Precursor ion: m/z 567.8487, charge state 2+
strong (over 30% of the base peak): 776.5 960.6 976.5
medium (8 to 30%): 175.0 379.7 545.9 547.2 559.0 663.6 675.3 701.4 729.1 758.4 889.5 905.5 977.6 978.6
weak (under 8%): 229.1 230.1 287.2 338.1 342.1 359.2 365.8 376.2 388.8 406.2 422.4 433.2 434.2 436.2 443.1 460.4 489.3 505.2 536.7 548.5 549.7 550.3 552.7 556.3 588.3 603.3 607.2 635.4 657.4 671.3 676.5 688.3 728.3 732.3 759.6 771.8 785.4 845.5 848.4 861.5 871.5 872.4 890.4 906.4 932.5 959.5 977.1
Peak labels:
ion	m/z
y1	175.0
y3	359.2
y4	460.4
y5	588.3
y6	701.4
y7	848.4
b1	287.2
b2	434.2
b3	547.2
b4	675.3
b5	776.5
b6	889.5
b7	960.6
y2-NH3	229.1
b5-H2O	758.4
b6-H2O	871.5
a2	406.2
a6	861.5
a7	932.5
precursor-H2O++	559.0
b4 13C	676.5
b5-H2O 13C	759.6
b6 13C	890.4
Best match: (+229.16)-GFLQTLAR
Conf.: 99%
Modified residues: a TMT 6/10/11-plex tag on the N-terminus; Elemental formula: C49[13C]4H88N13[15N]O13; Precursor mass error: +6.0 ppm; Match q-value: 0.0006

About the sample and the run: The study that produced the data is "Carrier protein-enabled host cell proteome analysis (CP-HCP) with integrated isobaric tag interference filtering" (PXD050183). The specimen is from Escherichia coli. The study tests how a high-abundance recombinant protein (BSA) interferes with quantification of E. coli host cell proteins in TMT-multiplexed carrier-proteome experiments. It compares MS2 and MS3 (SPS with real-time search) acquisition methods and introduces an interference detection channel to flag co-isolation and co-fragmentation. Recorded for this sample: strain: DH5-alpha; material: cell lysate digest; medium: LB broth. Proteins were cut into peptides with trypsin. Measured on Orbitrap Fusion (CID). The fragment scans are low resolution (about ±0.5 m/z).